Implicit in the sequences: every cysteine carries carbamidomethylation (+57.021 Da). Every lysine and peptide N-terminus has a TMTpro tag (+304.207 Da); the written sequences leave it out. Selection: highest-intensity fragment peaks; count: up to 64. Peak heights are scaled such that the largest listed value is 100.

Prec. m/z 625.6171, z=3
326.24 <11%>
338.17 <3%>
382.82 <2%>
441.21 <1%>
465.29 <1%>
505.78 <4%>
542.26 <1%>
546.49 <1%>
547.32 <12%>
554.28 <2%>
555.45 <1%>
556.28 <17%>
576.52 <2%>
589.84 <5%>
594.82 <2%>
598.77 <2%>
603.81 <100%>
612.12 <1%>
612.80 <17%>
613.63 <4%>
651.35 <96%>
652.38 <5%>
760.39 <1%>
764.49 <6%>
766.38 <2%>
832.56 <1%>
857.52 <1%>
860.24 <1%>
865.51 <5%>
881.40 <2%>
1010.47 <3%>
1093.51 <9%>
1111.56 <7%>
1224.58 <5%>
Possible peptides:
1) CGEDDETIPSEYR, 0.99
Mods: only the fixed ones; Elemental formula: C71[13C]7H120N18[15N]2O31S; Calculated monoisotopic mass: 1873.8325 Da; Mass error: -1.6 ppm; Intensity explained: 89%; Backbone bonds with an ion: 7 of 12; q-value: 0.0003; Protein: Calpastatin (CAST, P20810); Protein positions: 328-340; Precursor neutral mass: 1873.829 Da; Order taken from the database: G2-D4, I8-P9, S10-E11, Y12-R13
Peak identities:
mz,ion
326.24,y(5)^2 or b(3)^2
338.17,y(2)
465.29,b(1)
505.78,b(6)^2
547.32,b(7)-H2O^2
554.28,y(4)
555.45,y(4) 13C
556.28,b(7)^2
603.81,b(8)-H2O^2 or y(10)-H2O^2
612.80,y(10)^2 or b(8)^2
651.35,y(5) or b(3)
764.49,y(6)
766.38,b(4)
865.51,y(7)
881.40,b(5)
1010.47,b(6)
1093.51,b(7)-H2O
1111.56,b(7)

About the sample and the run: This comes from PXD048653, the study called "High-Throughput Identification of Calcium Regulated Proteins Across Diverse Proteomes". Sample from Homo sapiens. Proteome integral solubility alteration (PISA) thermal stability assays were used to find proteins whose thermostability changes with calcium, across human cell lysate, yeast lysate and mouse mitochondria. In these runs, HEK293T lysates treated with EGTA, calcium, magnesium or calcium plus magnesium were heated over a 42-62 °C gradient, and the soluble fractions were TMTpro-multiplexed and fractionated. Experimental condition: strain: HEK293T; material: cell lysate, soluble fraction after heating; treatment: thermal gradient 42-62 °C (PISA); fraction: 2. The proteins had been digested by trypsin. MS/MS on Orbitrap Eclipse, fragmentation by CID. Fragment m/z values are accurate only to about 0.5.